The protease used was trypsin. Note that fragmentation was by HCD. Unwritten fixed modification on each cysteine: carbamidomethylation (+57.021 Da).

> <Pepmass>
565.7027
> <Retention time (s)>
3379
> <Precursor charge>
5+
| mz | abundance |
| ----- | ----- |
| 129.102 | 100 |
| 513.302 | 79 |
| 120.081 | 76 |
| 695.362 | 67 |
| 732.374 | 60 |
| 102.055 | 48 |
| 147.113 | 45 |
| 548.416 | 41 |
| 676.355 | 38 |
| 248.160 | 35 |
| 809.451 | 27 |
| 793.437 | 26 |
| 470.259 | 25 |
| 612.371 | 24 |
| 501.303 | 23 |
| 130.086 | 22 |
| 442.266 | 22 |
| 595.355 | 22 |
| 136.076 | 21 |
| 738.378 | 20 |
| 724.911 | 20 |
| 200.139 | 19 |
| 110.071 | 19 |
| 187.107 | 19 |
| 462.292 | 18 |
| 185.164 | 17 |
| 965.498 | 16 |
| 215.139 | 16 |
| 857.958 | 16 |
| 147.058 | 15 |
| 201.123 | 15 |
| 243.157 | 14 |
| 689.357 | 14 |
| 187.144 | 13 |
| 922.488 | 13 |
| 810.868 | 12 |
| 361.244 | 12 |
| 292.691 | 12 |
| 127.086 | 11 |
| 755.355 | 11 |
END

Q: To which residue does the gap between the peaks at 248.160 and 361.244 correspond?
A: The spacing of 113.084 matches leucine or isoleucine (L/I), whose residue mass is 113.084.

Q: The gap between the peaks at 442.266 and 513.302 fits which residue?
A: Measured gap 71.036 versus residue mass 71.037: a match to alanine (A).

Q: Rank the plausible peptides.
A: AKELAVEGPSQEHSRPFSVEALTLTK
Estimated confidence: 99%

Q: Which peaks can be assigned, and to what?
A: {"129.102": "y(1)-18", "513.302": "b(5)", "120.081": "imm F", "695.362": "y(19)^3", "102.055": "imm E", "147.113": "y(1)", "676.355": "y(18)^3", "248.160": "y(2)", "793.437": "y(14)^2", "612.371": "b(6)", "130.086": "y(1)-17", "442.266": "b(4)", "738.378": "y(20)^3", "724.911": "y(13)^2", "200.139": "b(2)", "110.071": "imm H", "187.107": "internal SV", "462.292": "y(4)", "965.498": "y(17)^2", "215.139": "internal LT", "857.958": "y(15)^2", "187.144": "internal LT-28", "361.244": "y(3)"}

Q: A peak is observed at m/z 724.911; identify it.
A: The annotation at m/z 724.911 is y(13)^2, which stands for the last 13 residues (SRPFSVEALTLTK), charge 2+.

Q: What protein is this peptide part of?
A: Golgi-associated RAB2 interactor protein 5B (GARIN5B, Q8N5Q1), residues 675 to 700.

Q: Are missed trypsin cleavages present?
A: The missed-cleavage count is 1, with no cut after K2.

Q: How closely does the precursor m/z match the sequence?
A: The calculated m/z is 565.7026, so the error is +0.2 ppm.